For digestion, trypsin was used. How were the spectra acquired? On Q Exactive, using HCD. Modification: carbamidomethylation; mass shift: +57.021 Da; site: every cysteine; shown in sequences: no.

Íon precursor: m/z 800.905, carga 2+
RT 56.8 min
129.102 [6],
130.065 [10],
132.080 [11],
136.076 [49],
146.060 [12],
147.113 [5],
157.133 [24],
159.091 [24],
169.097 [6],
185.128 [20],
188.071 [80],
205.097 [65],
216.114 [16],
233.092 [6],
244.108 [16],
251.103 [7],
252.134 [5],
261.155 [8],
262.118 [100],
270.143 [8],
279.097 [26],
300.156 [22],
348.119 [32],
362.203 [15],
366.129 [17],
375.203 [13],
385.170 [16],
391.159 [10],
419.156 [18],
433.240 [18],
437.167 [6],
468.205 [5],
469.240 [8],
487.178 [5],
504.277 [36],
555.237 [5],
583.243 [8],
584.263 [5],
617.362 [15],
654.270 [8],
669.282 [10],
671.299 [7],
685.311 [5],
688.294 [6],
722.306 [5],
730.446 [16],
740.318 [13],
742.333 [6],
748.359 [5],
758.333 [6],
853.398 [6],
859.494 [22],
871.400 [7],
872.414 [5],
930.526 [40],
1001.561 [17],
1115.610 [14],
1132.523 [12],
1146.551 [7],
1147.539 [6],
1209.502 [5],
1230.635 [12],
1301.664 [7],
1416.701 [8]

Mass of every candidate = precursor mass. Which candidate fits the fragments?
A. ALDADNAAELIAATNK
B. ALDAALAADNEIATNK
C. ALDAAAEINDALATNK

Choice A, ALDADNAAELIAATNK. Per candidate, the matched b and y ions number 18 for A, 9 for B and 10 for C.

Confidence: very likely, 90%
Assigned peaks: 129.102 y1-18; 147.113 y1; 157.133 a2; 185.128 b2; 261.155 y2; 300.156 b3; 362.203 y3; 433.240 y4; 468.205 b5-18; 504.277 y5; 617.362 y6; 654.270 b7-17; 671.299 b7; 730.446 y7; 742.333 b8; 859.494 y8; 930.526 y9; 1001.561 y10; 1115.610 y11; 1230.635 y12; 1301.664 y13; 1416.701 y14